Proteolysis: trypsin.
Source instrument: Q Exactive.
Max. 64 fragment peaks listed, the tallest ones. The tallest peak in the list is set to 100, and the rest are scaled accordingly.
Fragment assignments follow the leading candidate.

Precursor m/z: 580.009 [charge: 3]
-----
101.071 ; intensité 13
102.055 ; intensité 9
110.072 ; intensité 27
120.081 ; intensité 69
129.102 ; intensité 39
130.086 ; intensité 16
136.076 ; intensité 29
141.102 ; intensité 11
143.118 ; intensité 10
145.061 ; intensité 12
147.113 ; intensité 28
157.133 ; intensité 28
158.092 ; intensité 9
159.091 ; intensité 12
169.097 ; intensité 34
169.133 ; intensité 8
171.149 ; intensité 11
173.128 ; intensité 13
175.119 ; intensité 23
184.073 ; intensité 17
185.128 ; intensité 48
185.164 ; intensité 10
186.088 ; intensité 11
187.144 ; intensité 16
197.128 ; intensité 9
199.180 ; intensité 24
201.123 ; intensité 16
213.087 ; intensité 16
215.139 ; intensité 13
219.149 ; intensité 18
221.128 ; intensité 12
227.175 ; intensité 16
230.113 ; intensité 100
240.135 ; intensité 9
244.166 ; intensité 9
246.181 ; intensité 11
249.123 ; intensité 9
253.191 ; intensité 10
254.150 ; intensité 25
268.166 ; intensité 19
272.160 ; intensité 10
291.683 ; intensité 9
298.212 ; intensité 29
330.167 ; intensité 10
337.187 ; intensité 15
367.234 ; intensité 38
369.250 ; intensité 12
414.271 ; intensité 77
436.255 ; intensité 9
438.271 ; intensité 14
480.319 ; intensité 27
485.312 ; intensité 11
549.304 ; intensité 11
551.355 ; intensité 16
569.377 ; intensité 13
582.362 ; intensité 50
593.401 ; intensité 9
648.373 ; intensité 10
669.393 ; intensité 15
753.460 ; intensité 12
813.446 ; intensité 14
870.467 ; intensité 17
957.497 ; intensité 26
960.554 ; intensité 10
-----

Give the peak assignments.
147.113 = y1+ +K, 246.181 = y2+ +V, 414.271 = y4+ +PA, 485.312 = y5+ +A, 582.362 = y6+ +P, 291.683 = y6++, 669.393 = y7+ +S, 813.446 = y9+ +GS, 870.467 = y10+ +G, 957.497 = y11+ +S, 185.128 = b2+ +IA, 298.212 = b3+ +I, 129.102 = y1-H2O+, 130.086 = y1-NH3+, 551.355 = b6-H2O+, 157.133 = a2+, 240.135 = internal APA, 254.150 = internal LAS-H2O, 268.166 = internal PAV, 272.160 = internal LAS, 337.187 = internal PAPA, 369.250 = internal AILA, 436.255 = internal PAPAV

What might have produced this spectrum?
IAILASLVSGGSSPAPAVK, confident, 98%